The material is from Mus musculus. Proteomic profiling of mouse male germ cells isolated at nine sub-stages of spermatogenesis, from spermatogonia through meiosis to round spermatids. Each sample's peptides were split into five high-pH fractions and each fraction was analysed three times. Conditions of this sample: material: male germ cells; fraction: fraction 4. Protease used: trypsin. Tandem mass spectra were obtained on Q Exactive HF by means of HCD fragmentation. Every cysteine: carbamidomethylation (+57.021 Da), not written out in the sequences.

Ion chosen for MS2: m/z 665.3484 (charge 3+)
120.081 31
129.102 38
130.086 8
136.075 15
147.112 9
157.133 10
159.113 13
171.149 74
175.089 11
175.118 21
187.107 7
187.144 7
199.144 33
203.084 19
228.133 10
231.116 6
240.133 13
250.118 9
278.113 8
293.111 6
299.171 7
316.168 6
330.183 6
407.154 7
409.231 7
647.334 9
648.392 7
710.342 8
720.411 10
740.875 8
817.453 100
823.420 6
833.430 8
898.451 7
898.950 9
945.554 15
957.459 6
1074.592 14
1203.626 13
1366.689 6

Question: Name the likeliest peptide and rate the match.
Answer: VVMALNYEEKPPYATLR
Probability: 99%

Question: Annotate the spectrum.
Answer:
| m/z | ion |
|---|---|
| 136.075 | immonium Y |
| 171.149 | a2 |
| 175.089 | internal-MA-CO |
| 175.118 | y1 |
| 199.144 | b2 |
| 203.084 | internal-MA |
| 228.133 | internal-LN |
| 231.116 | internal-VM |
| 250.118 | internal-NY-CO |
| 278.113 | internal-NY |
| 293.111 | internal-YE |
| 299.171 | internal-ALN |
| 316.168 | internal-MAL |
| 330.183 | b3 |
| 407.154 | internal-NYE |
| 409.231 | y7(2+) |
| 740.875 | y12(2+) |
| 817.453 | y7 |
| 898.451 | y15(2+) |
| 898.950 | y15(2+) 13C |
| 945.554 | y8 |
| 1074.592 | y9 |
| 1203.626 | y10 |
| 1366.689 | y11 |

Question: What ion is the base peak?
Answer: The ion at m/z 817.453 is y7, corresponding to the last 7 residues (PPYATLR), charge 1+.

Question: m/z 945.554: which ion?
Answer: The identity of the m/z 945.554 peak is y8: the last 8 residues (KPPYATLR), charge 1+.

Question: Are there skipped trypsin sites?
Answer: Missed sites: 0.